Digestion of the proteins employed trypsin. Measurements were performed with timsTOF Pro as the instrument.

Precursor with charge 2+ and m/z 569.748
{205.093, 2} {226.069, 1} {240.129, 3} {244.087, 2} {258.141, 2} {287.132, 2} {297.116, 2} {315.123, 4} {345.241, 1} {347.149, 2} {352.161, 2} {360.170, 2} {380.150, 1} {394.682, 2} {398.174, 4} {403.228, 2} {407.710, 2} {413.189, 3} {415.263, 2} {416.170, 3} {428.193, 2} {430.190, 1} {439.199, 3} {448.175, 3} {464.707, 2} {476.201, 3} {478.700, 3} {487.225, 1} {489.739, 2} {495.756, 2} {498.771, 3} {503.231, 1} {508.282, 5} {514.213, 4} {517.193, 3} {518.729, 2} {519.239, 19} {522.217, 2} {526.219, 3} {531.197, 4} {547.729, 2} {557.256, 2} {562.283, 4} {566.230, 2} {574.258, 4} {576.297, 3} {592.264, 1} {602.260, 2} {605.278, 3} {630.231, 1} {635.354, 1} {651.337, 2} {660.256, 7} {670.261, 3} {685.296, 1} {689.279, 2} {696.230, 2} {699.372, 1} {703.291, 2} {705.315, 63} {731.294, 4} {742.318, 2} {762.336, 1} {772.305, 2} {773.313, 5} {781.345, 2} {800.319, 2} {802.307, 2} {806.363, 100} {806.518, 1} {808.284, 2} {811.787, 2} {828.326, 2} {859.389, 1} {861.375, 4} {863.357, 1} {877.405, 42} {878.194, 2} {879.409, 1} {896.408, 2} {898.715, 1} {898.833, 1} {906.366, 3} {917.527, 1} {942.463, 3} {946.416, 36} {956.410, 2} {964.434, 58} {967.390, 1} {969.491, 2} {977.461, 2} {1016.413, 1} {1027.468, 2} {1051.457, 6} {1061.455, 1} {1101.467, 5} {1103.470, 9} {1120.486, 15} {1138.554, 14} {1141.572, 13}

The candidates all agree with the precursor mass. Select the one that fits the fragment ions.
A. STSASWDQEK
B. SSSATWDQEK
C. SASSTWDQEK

SSSATWDQEK, listed as B.

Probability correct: 99%
Fragment matches: {"y2-H2O": 258.14, "y6-H2O²⁺": 394.68, "b5-H2O": 416.17, "y7²⁺": 439.20, "y4": 519.24, "b6-H2O": 602.26, "y5": 705.32, "y6": 806.36, "y7-H2O": 859.39, "b8": 863.36, "y7": 877.41, "y8-H2O": 946.42, "y8": 964.43, "y9": 1051.46}